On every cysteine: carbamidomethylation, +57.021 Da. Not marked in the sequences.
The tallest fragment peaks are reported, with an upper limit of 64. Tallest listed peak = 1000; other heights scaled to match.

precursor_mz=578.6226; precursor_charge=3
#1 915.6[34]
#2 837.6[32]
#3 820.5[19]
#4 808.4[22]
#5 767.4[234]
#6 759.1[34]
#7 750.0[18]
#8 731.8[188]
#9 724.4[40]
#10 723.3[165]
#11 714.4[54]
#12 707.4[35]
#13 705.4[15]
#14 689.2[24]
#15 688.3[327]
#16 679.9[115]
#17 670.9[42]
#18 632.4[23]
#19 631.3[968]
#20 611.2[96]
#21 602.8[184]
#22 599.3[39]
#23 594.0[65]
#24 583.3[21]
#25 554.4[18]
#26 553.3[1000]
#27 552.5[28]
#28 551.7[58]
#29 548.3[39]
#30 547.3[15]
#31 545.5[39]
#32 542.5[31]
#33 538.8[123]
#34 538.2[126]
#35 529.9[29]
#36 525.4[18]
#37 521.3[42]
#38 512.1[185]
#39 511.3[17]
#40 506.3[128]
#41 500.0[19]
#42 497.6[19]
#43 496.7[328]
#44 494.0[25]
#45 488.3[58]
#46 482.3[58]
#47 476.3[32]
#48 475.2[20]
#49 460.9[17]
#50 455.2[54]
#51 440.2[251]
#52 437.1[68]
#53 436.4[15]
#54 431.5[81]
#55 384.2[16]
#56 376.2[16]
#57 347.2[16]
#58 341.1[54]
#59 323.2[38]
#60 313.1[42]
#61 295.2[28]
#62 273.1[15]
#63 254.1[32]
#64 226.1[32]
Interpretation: EAASNGVLIQM[Oxidation]EKGDR
Probability: 0.99
PTMs: oxidation on M11
Chemical formula: C70H120N22O27S
Matched intensity: 67%
Bonds covered: 8 of 15
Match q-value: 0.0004
Stretches of unproven order: E1-A2, Q10-R16
Labelled peaks: 440.2: y(7)^2+; 496.7: y(8)^2+; 553.3: y(9)^2+; 602.8: y(10)^2+; 631.3: y(11)^2+; 688.3: y(12)^2+; 731.8: y(13)^2+; 767.4: y(14)^2+; 254.1: b(3)-18; 341.1: b(4)-18; 455.2: b(5)-18; 611.2: b(7)-18; 506.3: y(14)-18^3+ or y(14)-17^3+; 512.1: b(6)-18 or y(14)^3+

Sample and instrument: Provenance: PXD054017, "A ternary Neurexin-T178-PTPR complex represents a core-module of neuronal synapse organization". Species listed for the study: Mus musculus and Rattus norvegicus. Digestion protease: trypsin. Precursor fragmentation: CID. The fragment scans are low resolution (about ±0.5 m/z).